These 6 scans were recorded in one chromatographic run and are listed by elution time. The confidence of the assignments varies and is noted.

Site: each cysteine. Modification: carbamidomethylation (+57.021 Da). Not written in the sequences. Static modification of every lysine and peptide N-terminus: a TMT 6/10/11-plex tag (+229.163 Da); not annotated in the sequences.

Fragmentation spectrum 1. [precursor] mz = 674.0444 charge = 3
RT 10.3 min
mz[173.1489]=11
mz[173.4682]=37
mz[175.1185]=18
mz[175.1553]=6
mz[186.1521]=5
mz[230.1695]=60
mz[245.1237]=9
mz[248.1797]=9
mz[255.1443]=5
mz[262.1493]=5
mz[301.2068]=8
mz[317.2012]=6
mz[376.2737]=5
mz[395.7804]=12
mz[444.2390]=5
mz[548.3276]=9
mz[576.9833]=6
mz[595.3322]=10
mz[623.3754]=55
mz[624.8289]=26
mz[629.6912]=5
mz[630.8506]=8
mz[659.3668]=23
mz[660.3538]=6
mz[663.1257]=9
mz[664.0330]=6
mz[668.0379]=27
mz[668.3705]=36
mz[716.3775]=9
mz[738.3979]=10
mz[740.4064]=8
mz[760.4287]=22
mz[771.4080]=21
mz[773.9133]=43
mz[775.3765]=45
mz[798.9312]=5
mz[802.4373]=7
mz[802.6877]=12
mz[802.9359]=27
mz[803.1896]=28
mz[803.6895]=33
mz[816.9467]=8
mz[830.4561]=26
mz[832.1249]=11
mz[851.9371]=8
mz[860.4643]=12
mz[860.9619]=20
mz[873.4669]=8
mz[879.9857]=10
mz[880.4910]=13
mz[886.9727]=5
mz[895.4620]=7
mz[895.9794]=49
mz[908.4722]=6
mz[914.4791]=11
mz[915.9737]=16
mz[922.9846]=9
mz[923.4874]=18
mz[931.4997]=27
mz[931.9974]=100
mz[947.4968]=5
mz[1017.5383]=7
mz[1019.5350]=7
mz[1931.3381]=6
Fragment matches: nothing assigned
Proposed peptide: unknown
Measured neutral mass: 2019.111 Da

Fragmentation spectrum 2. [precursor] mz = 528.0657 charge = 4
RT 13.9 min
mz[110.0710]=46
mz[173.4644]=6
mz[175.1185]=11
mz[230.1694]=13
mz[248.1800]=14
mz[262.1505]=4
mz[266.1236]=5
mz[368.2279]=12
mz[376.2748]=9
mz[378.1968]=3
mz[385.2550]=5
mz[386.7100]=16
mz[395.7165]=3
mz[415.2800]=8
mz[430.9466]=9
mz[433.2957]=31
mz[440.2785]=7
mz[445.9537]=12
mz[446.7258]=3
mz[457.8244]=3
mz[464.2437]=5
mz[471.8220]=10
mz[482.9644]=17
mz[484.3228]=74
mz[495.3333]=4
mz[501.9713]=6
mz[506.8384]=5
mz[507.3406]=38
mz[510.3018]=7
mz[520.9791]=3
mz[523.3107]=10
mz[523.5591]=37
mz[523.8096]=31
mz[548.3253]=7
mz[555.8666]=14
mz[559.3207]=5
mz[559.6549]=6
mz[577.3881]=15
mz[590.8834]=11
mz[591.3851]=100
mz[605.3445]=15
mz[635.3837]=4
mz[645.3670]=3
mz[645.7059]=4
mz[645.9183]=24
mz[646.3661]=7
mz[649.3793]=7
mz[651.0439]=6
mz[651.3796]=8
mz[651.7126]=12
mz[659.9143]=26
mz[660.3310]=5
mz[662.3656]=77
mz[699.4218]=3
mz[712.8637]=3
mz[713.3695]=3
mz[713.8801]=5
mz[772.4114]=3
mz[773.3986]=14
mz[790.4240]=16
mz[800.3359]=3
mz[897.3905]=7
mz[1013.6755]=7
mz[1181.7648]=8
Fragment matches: imm H = 110.0710; tag ion = 230.1694; internal HQ = 266.1236; y1 = 376.2748; y6(2+) = 395.7165; b3(2+) = 415.2800; y2 = 433.2957; b8(3+) = 440.2785; y7(2+) = 464.2437; b4(2+) = 471.8220; b9(3+) = 482.9644; b10(3+) = 501.9713; b5(2+) = 507.3406; b11(3+) = 520.9791; parent-H2O(4+) = 523.3107; parent-NH3(4+) = 523.5591; parent-NH3(4+) iso1 = 523.8096; y3 = 548.3253; b6(2+) = 555.8666; b12(3+) = 559.3207; b12(3+) iso1 = 559.6549; b7(2+) = 591.3851; y4 = 605.3445; b8(2+) = 659.9143; y5 = 662.3656; y6-NH3 = 773.3986; y6 = 790.4240; b5 = 1013.6755; b7 = 1181.7648
Proposed peptide: LKELAPAHQGGN(deam)GK as its M+1 isotope 90%
Explained intensity: 64%
Measured neutral mass: 2108.234 Da (M+1 peak)
Order not shown by the fragments: L1-E3

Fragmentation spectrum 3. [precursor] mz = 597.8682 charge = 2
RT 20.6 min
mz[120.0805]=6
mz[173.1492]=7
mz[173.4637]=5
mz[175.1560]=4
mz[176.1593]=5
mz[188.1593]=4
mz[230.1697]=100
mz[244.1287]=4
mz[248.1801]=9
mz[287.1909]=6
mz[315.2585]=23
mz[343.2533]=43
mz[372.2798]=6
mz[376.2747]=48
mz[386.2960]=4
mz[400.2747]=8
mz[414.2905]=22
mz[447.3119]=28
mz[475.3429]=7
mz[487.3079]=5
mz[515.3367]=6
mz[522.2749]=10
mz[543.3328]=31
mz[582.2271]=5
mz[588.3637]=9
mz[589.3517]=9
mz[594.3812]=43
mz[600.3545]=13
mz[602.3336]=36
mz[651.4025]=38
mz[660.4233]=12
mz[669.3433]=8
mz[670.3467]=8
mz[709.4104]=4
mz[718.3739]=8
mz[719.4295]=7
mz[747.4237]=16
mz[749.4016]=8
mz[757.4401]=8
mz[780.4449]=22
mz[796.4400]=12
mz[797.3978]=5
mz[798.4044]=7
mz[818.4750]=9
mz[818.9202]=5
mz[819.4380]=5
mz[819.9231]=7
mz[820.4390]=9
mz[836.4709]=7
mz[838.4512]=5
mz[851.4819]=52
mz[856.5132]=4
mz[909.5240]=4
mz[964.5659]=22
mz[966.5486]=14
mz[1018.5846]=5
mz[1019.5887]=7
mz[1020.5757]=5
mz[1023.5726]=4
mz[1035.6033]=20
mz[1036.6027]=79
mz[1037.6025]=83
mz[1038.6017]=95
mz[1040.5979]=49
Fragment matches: imm F = 120.0805; tag ion = 230.1697; a1 = 315.2585; b1 = 343.2533; y1 = 376.2747; a2 = 386.2960; b2 = 414.2905; y2 = 447.3119; a3 = 515.3367; b3 = 543.3328; parent-H2O(2+) = 588.3637; y3 = 594.3812; b4 = 600.3545; y4 = 651.4025; a5 = 719.4295; b5 = 747.4237; y5 = 780.4449; y6 = 851.4819
Proposed peptide: LAEGFAK as its M+1 isotope 99%
Explained intensity: 44%
Measured neutral mass: 1193.722 Da (M+1 peak)
Order not shown by the fragments: none

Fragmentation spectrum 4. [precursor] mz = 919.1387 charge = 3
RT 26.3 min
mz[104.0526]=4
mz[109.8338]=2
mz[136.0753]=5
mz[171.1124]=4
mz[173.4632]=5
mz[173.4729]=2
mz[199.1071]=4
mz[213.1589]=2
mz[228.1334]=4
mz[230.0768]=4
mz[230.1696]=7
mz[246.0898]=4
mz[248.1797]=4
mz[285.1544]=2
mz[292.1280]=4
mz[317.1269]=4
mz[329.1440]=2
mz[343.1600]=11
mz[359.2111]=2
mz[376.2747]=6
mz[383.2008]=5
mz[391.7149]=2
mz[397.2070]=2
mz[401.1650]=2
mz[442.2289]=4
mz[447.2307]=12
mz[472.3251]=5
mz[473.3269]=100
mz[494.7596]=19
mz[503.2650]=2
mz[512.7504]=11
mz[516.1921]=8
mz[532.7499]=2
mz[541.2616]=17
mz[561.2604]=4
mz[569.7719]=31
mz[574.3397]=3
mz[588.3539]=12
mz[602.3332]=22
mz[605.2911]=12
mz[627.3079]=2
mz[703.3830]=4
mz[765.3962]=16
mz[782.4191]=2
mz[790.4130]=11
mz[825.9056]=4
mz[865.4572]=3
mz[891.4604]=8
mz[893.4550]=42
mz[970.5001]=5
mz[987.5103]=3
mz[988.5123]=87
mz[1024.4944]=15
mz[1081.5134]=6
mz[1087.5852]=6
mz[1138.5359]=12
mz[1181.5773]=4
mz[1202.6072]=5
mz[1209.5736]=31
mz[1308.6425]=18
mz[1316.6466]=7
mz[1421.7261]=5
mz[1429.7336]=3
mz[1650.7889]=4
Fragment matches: imm M = 104.0526; imm Y = 136.0753; internal AV = 171.1124; internal VL = 213.1589; internal LN = 228.1334; internal ND = 230.0768; tag ion = 230.1696; internal MGG = 246.0898; internal GGAV = 285.1544; internal YQ = 292.1280; internal QMG = 317.1269; internal NDV = 329.1440; internal LND = 343.1600; b1 = 359.2111; y1 = 376.2747; internal VLND = 442.2289; y2 = 473.3269; b3 = 503.2650; a4 = 574.3397; y3 = 588.3539; b4 = 602.3332; y4 = 703.3830; b5 = 765.3962; y5 = 790.4130; a6 = 865.4572; y6 = 891.4604; b6 = 893.4550; b7 = 1024.4944; b8 = 1081.5134; b9 = 1138.5359; a10 = 1181.5773; b10 = 1209.5736; b11 = 1308.6425; b12 = 1421.7261; b14 = 1650.7889
Proposed peptide: ESGVYQMGGAVLNDVP(ox)TSDDPK as its M+2 isotope 90%
Explained intensity: 59%
Measured neutral mass: 2754.394 Da (M+2 peak)
Order not shown by the fragments: S2-G3, N13-D14, V15-P16

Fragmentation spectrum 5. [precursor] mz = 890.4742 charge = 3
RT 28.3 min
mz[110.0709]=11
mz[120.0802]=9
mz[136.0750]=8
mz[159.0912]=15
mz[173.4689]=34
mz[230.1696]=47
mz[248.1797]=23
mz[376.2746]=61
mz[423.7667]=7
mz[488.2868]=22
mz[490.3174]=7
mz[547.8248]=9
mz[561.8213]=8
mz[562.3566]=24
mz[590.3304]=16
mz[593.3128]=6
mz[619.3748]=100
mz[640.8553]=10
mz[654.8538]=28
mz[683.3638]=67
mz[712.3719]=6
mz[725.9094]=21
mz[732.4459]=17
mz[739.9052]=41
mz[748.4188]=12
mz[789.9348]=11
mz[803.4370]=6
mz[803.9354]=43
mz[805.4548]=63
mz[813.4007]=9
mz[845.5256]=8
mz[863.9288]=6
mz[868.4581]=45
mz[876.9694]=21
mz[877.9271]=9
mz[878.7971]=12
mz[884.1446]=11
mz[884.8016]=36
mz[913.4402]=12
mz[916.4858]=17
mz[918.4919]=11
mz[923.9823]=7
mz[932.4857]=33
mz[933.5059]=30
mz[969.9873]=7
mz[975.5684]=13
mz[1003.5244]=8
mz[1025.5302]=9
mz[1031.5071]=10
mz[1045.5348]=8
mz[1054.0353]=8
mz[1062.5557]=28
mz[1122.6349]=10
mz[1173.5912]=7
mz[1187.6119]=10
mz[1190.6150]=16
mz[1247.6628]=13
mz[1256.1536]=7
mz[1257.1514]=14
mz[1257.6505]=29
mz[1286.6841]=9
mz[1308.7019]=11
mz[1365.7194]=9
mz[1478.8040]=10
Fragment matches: imm F = 120.0802; imm W = 159.0912; tag ion = 230.1696; y1 = 376.2746; b3(2+) = 423.7667; b4(2+) = 488.2868; b5(2+) = 561.8213; y2 = 562.3566; b6(2+) = 590.3304; y3 = 619.3748; b7(2+) = 654.8538; b8(2+) = 683.3638; b9(2+) = 739.9052; b10(2+) = 803.9354; y4 = 805.4548; b11(2+) = 868.4581; parent-H2O(3+) = 884.1446; y5-NH3 = 916.4858; b12(2+) = 932.4857; y5 = 933.5059; b4 = 975.5684; b13(2+) = 1025.5302; y6-NH3 = 1045.5348; b14(2+) = 1054.0353; y6 = 1062.5557; b5 = 1122.6349; y7-NH3 = 1173.5912; y7 = 1190.6150; b7 = 1308.7019; b8 = 1365.7194; b9 = 1478.8040
Proposed peptide: KCVEFGEGLQEQWGWK as its M+1 isotope 99%
Explained intensity: 66%
Measured neutral mass: 2668.401 Da (M+1 peak)
Order not shown by the fragments: K1-V3

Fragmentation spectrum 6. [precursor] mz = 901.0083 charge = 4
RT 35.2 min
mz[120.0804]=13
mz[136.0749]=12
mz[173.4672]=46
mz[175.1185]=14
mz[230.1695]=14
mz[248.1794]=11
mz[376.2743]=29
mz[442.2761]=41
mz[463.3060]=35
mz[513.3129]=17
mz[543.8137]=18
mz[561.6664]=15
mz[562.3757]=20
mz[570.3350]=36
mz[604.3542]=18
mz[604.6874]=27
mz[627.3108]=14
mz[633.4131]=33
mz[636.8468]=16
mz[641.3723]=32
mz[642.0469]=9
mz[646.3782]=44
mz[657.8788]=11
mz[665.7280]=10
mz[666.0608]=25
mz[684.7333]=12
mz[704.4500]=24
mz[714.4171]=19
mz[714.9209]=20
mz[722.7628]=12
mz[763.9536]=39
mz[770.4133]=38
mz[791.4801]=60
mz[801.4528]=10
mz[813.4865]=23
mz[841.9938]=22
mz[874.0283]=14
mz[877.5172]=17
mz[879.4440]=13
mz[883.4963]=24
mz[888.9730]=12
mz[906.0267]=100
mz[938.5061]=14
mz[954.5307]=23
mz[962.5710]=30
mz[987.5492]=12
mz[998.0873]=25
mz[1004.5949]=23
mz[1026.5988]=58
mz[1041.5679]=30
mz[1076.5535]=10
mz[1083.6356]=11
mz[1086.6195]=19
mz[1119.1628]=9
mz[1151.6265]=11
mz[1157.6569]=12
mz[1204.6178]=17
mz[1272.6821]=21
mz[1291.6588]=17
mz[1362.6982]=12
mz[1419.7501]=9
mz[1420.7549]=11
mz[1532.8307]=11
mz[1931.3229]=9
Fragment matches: imm Y = 136.0749; y1 = 175.1185; tag ion = 230.1695; y4 = 442.2761; y5 = 513.3129; y6 = 570.3350; y7 = 641.3723; b8(2+) = 657.8788; b9(2+) = 714.4171; b9(2+) iso1 = 714.9209; b10(2+) = 763.9536; y8 = 770.4133; b11(2+) = 813.4865; b12(2+) = 841.9938; b13(2+) = 877.5172; y9 = 883.4963; b14(2+) = 906.0267; y10 = 954.5307; b15(2+) = 962.5710; b16(2+) = 998.0873; b17(2+) = 1026.5988; y11 = 1041.5679; y13 = 1291.6588; y14 = 1362.6982
Proposed peptide: M(ox)ASEKPPVIVVGAGLAGLAASYSALEAGAPAVR as its M+3 isotope 99%
Explained intensity: 48%
Measured neutral mass: 3600.004 Da (M+3 peak)
Order not shown by the fragments: M1-V8, L18-A19, S21-Y22, P30-V32

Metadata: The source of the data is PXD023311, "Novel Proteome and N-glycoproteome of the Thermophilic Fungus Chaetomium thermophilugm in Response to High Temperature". The sample was obtained from Thermochaetoides thermophila. Sample details: strain: CGMCC 3.17990; material: mycelium; medium: CCM medium; time: 3 days growth; temperature: 30, 50 and 55 °C mixed in one TMT set; fraction: 9. Protease: trypsin. Recorded with HCD fragmentation (instrument: Q Exactive Plus).